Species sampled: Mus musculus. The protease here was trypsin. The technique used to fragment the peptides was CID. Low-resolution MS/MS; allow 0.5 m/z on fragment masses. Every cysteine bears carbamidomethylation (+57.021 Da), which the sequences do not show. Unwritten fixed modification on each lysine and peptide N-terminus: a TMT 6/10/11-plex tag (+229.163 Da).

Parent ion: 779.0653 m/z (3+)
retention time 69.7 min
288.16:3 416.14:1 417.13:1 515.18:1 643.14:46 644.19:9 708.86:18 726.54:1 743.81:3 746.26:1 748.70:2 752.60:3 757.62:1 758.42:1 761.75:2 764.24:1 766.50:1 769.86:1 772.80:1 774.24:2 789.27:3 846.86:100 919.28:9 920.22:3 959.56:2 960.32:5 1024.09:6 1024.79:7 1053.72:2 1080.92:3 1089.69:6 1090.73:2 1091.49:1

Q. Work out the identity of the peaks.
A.
m/z 288.16: y(2)
m/z 708.86: y(10)++
m/z 919.28: b(5)
m/z 789.27: b(9)++
m/z 846.86: b(10)++
m/z 1024.79: b(13)++
m/z 1080.92: b(14)++
m/z 643.14: y(5) or y(9)++
m/z 920.22: b(5) iso1

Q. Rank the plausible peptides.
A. WVCEDMGLKDPEELR, 99%

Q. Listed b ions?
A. b5, b9, b10, b13 and b14.

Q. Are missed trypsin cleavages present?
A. Missed sites: 1, after K9.

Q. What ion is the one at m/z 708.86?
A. What appears at m/z 708.86 is y(10)++, namely the last 10 residues (MGLKDPEELR), charge 2+.